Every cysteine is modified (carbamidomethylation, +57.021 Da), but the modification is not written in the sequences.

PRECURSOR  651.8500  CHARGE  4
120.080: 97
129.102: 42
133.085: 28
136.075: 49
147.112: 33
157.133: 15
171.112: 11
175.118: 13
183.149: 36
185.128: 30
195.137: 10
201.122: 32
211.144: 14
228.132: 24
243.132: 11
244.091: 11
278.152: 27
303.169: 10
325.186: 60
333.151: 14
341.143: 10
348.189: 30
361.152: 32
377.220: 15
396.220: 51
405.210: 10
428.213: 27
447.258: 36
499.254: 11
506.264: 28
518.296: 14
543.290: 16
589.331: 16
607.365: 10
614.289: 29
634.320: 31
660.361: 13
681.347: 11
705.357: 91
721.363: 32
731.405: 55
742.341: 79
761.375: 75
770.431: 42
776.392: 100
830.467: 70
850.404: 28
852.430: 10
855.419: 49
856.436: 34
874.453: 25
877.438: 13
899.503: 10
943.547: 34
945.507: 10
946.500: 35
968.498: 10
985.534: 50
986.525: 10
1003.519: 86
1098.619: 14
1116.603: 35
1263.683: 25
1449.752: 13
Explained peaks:
- 147.112: y1 +K
- 278.152: y2 +M
- 377.220: y3 +V
- 506.264: y4 +E
- 634.320: y5 +Q
- 705.357: y6 +A
- 776.392: y7 +A
- 946.500: y9 +GL
- 1003.519: y10 +G
- 1116.603: y11 +I
- 185.128: b2 +LA
- 348.189: b3 +Y
- 447.258: b4 +V
- 518.296: b5 +A
- 589.331: b6 +A
- 761.375: b8 +GD
- 945.507: b10 +LA
- 129.102: y1-H2O
- 157.133: a2
- 171.112: internal VA
- 183.149: internal PI-CO
- 211.144: internal PI
- 228.132: internal IN
- 244.091: internal AGD
- 325.186: internal PIN
- 396.220: internal APIN
- 405.210: internal AYVA
- 428.213: internal AQEV
- 543.290: internal PINAF
- 120.080: immonium F
- 136.075: immonium Y
Match: LAYVAAGDLAPINAFIGGLAAQEVMK with an M+1 precursor
Certainty: 90%
Modified residues: none; Chemical formula: C119H191N29O34S; Intensity explained: 58%; Protein's organism: Homo sapiens; Measured neutral mass: 2603.371 Da (M+1 peak)

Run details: organism=Homo sapiens. Enzymatic digestion was performed using trypsin. The method of fragmentation was HCD.